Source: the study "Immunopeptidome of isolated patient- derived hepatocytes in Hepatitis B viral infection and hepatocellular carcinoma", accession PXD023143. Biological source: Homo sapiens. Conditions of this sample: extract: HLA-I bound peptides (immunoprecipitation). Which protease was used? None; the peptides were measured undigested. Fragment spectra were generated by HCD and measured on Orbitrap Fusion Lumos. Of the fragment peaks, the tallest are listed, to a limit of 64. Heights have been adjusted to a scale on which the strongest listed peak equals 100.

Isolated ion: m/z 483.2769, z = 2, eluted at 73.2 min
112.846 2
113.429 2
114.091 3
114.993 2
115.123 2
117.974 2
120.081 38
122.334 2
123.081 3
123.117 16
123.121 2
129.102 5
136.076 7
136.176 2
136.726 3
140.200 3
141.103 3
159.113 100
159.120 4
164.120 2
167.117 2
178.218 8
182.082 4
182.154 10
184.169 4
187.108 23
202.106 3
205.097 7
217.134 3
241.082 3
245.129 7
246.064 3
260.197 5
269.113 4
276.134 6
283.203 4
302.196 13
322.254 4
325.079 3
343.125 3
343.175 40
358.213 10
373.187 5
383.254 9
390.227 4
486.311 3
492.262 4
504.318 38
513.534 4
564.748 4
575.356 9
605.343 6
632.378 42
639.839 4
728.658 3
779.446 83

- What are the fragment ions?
  120.081	F immonium
129.102	y1-H2O
159.113	a2
187.108	b2
205.097	internal-FG
217.134	internal-PF-CO
245.129	internal-PF
260.197	y2
276.134	internal-FGA
358.213	internal-PFL
373.187	b4-H2O
390.227	y7(2+)
486.311	y4-H2O
504.318	y4
575.356	y5
632.378	y6
779.446	y7

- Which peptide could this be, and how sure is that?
  SVFGAPFLK
Confidence: 99%
Other possibilities: -